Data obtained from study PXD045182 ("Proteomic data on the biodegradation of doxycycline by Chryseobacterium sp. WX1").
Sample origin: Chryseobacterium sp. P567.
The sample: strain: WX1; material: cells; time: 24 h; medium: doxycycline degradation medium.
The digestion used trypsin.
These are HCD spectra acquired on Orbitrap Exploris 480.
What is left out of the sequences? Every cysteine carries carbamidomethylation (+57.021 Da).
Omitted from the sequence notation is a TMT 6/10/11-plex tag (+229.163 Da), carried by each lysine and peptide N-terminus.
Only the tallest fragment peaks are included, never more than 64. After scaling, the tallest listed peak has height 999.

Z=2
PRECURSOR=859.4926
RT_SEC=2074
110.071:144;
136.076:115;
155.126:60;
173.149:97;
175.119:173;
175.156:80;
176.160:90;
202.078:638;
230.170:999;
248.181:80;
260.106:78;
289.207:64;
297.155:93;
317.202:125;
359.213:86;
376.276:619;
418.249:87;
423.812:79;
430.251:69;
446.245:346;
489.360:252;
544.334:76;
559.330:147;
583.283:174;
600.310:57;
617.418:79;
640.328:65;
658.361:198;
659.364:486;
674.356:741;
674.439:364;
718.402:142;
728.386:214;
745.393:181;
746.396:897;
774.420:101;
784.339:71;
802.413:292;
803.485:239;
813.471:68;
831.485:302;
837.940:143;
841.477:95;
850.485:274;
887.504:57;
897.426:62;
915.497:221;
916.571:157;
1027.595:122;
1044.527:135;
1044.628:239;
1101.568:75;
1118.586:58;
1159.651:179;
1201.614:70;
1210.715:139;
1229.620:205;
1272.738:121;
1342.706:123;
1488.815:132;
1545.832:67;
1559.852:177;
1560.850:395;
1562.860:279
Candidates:
* SELDQLEGQLK [near certain, 99%]
Modified residues: only the fixed ones
Precursor mass error: +2.5 ppm
Precursor neutral mass: 1716.971 Da
Order not shown by the fragments: none
Matched peaks:
intact tag	230.170
a1	289.207
b1	317.202
y1	376.276
a2	418.249
b2	446.245
y2	489.360
b3	559.330
y3	617.418
b4	674.356
y4	674.439
a5	774.420
b5	802.413
y5	803.485
p-H2O^2	850.485
a6	887.504
b6	915.497
y6	916.571
y7-NH3	1027.595
y7	1044.628
b8	1101.568
y8	1159.651
b9	1229.620
y9	1272.738
b10	1342.706